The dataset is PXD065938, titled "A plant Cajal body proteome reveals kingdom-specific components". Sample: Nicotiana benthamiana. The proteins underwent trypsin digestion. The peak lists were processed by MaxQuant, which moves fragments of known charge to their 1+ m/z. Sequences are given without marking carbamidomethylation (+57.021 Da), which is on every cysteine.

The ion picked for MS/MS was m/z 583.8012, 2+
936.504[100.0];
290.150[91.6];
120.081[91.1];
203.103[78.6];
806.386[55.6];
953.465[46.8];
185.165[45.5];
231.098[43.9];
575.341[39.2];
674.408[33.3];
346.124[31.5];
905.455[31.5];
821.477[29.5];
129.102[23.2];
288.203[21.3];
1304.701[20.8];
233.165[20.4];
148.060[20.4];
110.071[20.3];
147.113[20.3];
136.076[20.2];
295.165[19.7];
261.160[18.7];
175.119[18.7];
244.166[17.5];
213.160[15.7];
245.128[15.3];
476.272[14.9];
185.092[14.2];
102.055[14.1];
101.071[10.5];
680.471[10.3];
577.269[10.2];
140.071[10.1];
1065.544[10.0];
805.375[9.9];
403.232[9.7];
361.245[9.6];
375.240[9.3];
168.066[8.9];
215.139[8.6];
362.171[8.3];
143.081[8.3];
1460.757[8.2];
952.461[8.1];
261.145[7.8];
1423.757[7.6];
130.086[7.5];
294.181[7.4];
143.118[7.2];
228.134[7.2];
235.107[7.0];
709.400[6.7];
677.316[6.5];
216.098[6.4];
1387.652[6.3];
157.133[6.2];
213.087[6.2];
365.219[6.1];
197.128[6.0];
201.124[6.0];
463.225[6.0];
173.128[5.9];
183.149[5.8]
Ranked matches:
1. TEDFVVDTLK - 99%
Calculated monoisotopic mass: 1165.5867 Da | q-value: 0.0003 | Observed mass: 1165.588 Da | Order not fixed by the main ion series: T8-L9
Fragment ions: 102.06 [imm(E)], 120.08 [imm(F)], 129.10 [y1-H2O], 130.09 [y1-NH3], 147.11 [y1], 203.10 [a2], 213.09 [b2-H2O], 231.10 [b2], 346.12 [b3], 361.25 [y3], 362.17 [internal-DFV], 476.27 [y4], 575.34 [y5], 674.41 [y6], 821.48 [y7], 936.50 [y8], 1065.54 [y9]